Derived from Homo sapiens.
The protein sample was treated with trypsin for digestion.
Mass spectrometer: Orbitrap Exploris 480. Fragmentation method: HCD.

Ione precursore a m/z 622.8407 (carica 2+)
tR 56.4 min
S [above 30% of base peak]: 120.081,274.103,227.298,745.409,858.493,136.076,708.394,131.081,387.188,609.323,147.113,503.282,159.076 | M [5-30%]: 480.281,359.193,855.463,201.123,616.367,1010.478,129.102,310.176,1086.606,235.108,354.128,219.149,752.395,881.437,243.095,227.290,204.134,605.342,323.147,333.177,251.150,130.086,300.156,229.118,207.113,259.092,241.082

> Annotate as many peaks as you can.
274.10 b3, 745.41 y7, 858.49 y8, 131.08 a2, 387.19 b4, 147.11 y1, 503.28 y5, 159.08 b2, 359.19 a4, 616.37 y6, 129.10 y1-18, 1086.61 y10, 204.13 y2, 333.18 y3, 130.09 y1-17, 300.16 internal ADL

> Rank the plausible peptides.
SADLIEIGLEGK (very high, 99%)

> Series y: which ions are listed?
y1, y2, y3, y5, y6, y7, y8 and y10.

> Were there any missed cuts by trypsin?
Missed cleavages: none.

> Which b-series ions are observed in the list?
b2, b3 and b4.

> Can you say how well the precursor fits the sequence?
Using the theoretical m/z of 622.8403, one obtains an error of +0.7 ppm.